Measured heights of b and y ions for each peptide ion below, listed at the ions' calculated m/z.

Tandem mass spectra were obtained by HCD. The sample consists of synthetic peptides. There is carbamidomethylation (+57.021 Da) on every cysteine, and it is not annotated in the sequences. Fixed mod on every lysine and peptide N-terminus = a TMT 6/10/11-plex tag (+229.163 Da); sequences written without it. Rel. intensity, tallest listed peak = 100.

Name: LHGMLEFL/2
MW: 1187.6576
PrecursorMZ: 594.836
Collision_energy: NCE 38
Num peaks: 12
132.102 14 y1
279.170 38 y2
334.691 100 b4++
343.254 23 b1
455.755 47 b6++
480.313 25 b2
529.289 1 b7++
537.335 72 b3
668.375 90 b4
709.359 2 y6
910.502 31 b6
1057.570 2 b7

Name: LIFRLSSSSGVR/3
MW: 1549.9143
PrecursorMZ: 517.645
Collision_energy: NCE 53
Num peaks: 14
175.119 62 y1
274.187 2 y2
331.209 6 y3
343.254 100 b1
380.258 6 b4++
418.241 8 y4
456.338 54 b2
480.316 2 b6++
505.273 7 y5
523.832 1 b7++
592.305 7 y6
603.407 11 b3
679.337 12 y7
792.421 7 y8

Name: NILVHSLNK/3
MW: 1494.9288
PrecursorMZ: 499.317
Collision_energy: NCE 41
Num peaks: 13
344.213 33 b1
376.276 19 y1
403.758 6 b5++
414.250 3 y5++
447.274 5 b6++
457.297 80 b2
490.319 37 y2
570.381 100 b3
603.403 23 y3
669.450 56 b4
690.435 35 y4
827.494 5 y5
926.562 2 y6

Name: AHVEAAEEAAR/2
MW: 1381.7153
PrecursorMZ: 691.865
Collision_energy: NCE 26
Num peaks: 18
175.119 56 y1
301.207 89 b1
317.193 77 y3
438.266 57 b2
446.236 73 y4
533.772 57 b8++
537.335 56 b3
541.765 57 y10++
569.291 33 b9++
604.809 23 b10++
666.377 58 b4
717.353 56 y7
846.395 48 y8
937.494 63 b7
945.464 53 y9
1066.537 56 b8
1082.522 100 y10
1208.611 41 b10